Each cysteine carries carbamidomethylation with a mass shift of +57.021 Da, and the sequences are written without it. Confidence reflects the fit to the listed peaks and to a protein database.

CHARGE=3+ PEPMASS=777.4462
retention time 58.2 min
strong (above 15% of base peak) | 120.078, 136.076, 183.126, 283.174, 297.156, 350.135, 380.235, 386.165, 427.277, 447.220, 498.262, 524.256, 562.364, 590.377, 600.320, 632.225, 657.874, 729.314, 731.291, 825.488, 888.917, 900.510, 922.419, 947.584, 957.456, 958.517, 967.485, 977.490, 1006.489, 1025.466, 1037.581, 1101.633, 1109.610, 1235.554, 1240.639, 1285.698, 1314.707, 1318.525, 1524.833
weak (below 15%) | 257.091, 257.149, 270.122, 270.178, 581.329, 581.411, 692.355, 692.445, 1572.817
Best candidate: KQGIPGPKPLPFLGTVLNYYK (strong, 90%)
Molecular formula: C113H176N26O27
Mass error: -1.3 ppm
Bonds covered: 7 of 20
Residues whose order the peaks leave open: G3-I4, P5-G6, P7-K8, P9-L10, P11-G14, T15-K21
Fragment matches: y7 900.510 | y11 1314.707 | y11^2 657.874 | y13 1524.833 | y19^2 1037.581 | y20^2 1101.633 | b4 427.277 | b6 581.329 | y10-18^2 600.320 | b2-18^2 120.078 | b3-17 297.156 | internal GPK 283.174 | internal PGPK 380.235 | internal PGPKPL 590.377 | immonium Y 136.076

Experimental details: Digestion: trypsin.